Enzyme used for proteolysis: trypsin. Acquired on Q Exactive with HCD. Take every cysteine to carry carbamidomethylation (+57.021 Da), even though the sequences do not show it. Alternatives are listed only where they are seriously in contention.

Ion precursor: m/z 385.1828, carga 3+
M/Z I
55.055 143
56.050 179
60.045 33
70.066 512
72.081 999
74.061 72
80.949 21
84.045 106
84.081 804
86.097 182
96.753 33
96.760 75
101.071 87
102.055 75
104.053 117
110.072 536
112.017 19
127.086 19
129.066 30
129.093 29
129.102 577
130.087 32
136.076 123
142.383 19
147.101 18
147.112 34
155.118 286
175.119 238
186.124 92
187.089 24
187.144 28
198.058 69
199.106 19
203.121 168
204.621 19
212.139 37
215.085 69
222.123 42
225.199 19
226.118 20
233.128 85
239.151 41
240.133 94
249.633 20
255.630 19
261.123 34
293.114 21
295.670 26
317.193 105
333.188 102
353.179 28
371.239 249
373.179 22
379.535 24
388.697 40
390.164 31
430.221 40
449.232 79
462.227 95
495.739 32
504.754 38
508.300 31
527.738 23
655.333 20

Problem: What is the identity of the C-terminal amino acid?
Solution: That is arginine (R).

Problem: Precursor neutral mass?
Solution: 1152.527 Da, the result of (m/z minus 1.00728) times 3.

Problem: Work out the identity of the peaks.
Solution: 175.119 is y1 +R, 333.188 is y3 +TG, 462.227 is y4 +E, 295.670 is y5^2 +K, 353.179 is y6^2 +D, 388.697 is y7^2 +A, 527.738 is y9^2 +MM(ox), 495.739 is y9-CH4SO^2, 203.121 is a2, 72.081 is imm V, 74.061 is imm T, 84.045 is imm E-H2O, 84.081 is imm K-NH3, 102.055 is imm E, 104.053 is imm M

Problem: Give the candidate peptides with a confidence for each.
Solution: VMM(ox)ADKETGR
Confidence: high
Lower-ranked matches: VM(ox)MADKETGR, very low
The peaks do not settle the modification site.

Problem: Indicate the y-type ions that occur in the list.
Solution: y1, y3, y4, y5, y6, y7 and y9.

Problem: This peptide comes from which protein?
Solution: Solute carrier family 25 member 43 (TRIADDRAFT_36034, B3RW99, Trichoplax adhaerens), residues 94 to 103.

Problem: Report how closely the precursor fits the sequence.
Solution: The theoretical value, m/z 385.1829, yields a relative error of -0.1 ppm.

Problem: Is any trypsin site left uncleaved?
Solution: The enzyme failed to cut after K6, giving a count of 1.